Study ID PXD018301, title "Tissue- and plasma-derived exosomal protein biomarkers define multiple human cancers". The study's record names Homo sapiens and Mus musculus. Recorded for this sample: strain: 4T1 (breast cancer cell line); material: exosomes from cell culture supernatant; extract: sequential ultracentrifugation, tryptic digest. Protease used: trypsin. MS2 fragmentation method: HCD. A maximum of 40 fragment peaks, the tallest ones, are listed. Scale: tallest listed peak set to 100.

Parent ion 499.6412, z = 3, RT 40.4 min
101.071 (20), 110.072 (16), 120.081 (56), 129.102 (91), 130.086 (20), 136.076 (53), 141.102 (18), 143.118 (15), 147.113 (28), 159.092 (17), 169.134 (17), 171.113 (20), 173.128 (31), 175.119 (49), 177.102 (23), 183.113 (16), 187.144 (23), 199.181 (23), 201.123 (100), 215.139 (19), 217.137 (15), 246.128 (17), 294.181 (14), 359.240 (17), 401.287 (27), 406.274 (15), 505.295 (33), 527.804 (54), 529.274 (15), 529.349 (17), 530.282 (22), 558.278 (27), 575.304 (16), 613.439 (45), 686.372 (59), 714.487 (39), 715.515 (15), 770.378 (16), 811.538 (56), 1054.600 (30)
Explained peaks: 175.119 y1; 401.287 y3; 613.439 y5; 714.487 y6; 811.538 y7; 406.274 y7^2+; 558.278 b4; 686.372 b5; 530.282 a4; 159.092 imm. W
Likeliest peptide: (cam)-GRTWKPTLVILR
Confidence: tentative, 55%
Lower-ranked matches: nothing close
Observed mass: 1495.902 Da